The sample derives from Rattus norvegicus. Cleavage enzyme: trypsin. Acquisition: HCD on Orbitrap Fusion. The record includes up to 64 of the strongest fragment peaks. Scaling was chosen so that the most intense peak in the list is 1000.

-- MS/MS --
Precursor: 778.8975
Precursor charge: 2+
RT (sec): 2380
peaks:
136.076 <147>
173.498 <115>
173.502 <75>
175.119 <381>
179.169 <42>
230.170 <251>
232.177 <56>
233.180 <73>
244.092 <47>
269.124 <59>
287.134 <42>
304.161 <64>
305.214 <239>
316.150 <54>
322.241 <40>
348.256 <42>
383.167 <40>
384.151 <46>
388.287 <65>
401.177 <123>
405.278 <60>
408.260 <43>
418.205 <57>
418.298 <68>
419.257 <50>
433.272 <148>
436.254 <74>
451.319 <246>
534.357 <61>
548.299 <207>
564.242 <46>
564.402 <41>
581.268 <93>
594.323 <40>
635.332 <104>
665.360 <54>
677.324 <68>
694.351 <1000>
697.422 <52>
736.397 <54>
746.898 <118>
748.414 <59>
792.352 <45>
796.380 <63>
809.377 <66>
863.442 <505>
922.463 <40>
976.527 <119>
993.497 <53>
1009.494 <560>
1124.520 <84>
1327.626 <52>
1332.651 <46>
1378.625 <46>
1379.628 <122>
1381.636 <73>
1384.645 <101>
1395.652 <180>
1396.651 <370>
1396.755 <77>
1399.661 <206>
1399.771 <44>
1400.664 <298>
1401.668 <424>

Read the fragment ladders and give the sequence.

A neutral mass of 1555.780 Da follows from the precursor at m/z 778.8975 with charge 2+.

From a start of water plus a proton (19.018), the y ions read from the C-terminal end:
y1 175.119: +156.101 = R
y2 304.161: +129.042 = E
y3 418.205: +114.044 = N
y4 581.268: +163.063 = Y
y5 694.351: +113.083 = L/I
y6 809.377: +115.026 = D
y7 922.463: +113.086 = L/I
y8 1009.494: +87.031 = S
y9 1124.520: +115.026 = D
The last y ion falls 432.27 short of MH+, which corresponds to Q with the terminal +304.21

b ions, from the N-terminus, starting at a proton (1.007):
b1 433.272: +432.265 = Q with the terminal +304.21
b2 548.299: +115.027 = D
b3 635.332: +87.033 = S
b4 748.414: +113.082 = L/I
b5 863.442: +115.028 = D
b6 976.527: +113.085 = L/I

The peptide that matches is [+304.2071]-QDSLDIYNER, with a calculated mass of 1555.780 Da. The masses do not tell L from I, so that choice is not read from the ladders.

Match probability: 0.99
Ion assignments: 136.08 (immonium Y), 175.12 (y1), 244.09 (int(NE)), 287.13 (y2-NH3), 304.16 (y2), 305.21 (tag ion), 316.15 (int(DSL)), 401.18 (y3-NH3), 405.28 (a1), 418.21 (y3), 433.27 (b1), 548.30 (b2), 564.24 (y4-NH3), 581.27 (y4), 635.33 (b3), 677.32 (y5-NH3), 694.35 (y5), 748.41 (b4), 792.35 (y6-NH3), 809.38 (y6), 863.44 (b5), 922.46 (y7), 976.53 (b6), 1009.49 (y8), 1124.52 (y9)